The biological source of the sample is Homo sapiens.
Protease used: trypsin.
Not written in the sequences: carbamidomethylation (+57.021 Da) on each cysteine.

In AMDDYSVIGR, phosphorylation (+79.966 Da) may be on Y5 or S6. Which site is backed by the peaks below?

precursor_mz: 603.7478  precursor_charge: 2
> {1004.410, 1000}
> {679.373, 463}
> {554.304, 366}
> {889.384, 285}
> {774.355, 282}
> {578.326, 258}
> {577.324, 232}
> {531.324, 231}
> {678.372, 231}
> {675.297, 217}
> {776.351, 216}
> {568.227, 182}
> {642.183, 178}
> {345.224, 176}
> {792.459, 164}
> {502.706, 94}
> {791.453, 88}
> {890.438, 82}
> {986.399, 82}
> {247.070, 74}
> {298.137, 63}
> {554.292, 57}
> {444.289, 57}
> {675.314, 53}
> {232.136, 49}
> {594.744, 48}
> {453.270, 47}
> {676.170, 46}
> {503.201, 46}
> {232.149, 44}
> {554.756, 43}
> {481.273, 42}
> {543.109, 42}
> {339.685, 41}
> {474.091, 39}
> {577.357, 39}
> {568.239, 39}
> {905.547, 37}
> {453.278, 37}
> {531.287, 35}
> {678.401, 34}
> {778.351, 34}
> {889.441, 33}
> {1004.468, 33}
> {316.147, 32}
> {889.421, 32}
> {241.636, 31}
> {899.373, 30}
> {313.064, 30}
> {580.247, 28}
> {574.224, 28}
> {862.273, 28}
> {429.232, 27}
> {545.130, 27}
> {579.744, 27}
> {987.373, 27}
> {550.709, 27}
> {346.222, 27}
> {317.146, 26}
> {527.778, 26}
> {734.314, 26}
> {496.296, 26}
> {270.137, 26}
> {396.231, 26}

The signal assigned to y5 at 531.324 and b5 at 676.170 is compatible with Y5 and not with S6. Site = Y5; peptide = AMDDY[Phospho]SVIGR.

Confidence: 99%
Peak identities:
232.136,y2
345.224,y3
444.289,y4
474.091,DDY[Phospho] internal
502.706,y8^2+
531.324,y5
554.756,parent-98^2+
568.227,y9^2+
594.744,parent-18^2+
676.170,b5
774.355,y6
862.273,b7
889.384,y7
986.399,y8-18
987.373,y8-17
1004.410,y8